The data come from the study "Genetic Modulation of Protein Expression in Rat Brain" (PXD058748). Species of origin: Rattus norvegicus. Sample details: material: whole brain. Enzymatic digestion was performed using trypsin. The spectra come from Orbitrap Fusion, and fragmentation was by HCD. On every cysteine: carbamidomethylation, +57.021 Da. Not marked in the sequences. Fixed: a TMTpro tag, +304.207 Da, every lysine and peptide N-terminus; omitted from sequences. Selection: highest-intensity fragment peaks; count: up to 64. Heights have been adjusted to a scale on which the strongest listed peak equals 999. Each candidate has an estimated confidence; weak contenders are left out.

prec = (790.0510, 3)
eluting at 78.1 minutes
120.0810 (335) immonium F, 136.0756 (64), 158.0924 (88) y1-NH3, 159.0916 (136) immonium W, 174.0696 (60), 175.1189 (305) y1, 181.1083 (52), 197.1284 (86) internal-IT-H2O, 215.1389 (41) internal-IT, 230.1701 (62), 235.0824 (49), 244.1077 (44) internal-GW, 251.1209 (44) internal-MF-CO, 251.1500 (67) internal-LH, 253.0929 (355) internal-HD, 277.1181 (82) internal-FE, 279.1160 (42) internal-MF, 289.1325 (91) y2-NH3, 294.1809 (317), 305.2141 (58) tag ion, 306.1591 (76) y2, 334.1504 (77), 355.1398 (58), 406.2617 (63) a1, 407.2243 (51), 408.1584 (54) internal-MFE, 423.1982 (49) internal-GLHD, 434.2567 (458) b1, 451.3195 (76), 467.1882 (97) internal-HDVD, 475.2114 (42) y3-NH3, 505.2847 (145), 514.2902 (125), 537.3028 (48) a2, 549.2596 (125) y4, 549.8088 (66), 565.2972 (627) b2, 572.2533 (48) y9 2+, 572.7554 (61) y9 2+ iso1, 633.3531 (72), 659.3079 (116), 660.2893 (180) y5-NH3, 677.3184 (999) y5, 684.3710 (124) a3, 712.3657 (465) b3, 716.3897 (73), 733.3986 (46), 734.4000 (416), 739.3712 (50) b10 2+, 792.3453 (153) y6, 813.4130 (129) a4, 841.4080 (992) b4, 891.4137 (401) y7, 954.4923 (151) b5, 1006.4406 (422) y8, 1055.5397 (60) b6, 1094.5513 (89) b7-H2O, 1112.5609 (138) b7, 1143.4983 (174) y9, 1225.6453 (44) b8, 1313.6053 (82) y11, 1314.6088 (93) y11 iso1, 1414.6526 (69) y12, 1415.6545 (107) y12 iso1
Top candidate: EMFEITGLHDVDQGWMR, near certain, 99%
Molecular formula: C98[13C]7H159N25[15N]2O31S2
Error: -0.0 ppm
Share of listed intensity explained: 81%
Bond coverage: 15 of 16
From protein: Chitinase domain-containing protein 1 (Chid1, A0JPQ9)
Residues: 119-135
Stretches of unproven order: G14-W15